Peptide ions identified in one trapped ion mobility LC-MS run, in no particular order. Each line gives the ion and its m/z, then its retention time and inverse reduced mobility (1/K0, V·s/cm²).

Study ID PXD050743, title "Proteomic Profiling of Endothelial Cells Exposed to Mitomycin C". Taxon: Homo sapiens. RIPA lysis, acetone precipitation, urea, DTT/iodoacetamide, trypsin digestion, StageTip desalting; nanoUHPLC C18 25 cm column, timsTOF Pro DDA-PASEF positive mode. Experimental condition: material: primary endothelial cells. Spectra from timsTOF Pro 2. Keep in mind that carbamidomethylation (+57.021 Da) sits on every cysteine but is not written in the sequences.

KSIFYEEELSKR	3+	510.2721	17.6	0.786
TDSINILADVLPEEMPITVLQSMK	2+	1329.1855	63.6	1.455
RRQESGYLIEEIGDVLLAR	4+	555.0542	57.9	0.866
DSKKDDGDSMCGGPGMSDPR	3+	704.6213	9.7	0.875
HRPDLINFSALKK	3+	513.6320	22.9	0.819
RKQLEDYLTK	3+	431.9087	13.6	0.739
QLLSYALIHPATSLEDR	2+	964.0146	44.6	1.208
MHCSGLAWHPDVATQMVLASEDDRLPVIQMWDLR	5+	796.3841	60.1	1.043
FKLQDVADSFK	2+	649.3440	36.4	0.994
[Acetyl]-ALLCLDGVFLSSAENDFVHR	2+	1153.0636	63.6	1.339
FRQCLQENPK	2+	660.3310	8.6	0.991
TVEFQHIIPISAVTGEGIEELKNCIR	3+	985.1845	56.2	1.202
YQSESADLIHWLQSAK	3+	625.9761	48.9	0.934
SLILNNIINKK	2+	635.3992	31.3	0.994
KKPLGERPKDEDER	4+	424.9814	5.5	0.785
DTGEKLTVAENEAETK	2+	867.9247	13.5	1.091
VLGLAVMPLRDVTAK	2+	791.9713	46.3	1.105
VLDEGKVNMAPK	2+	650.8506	13.7	1.013
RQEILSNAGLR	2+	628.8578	15.4	0.962
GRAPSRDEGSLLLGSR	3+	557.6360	15.3	0.775
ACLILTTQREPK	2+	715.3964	17.7	1.032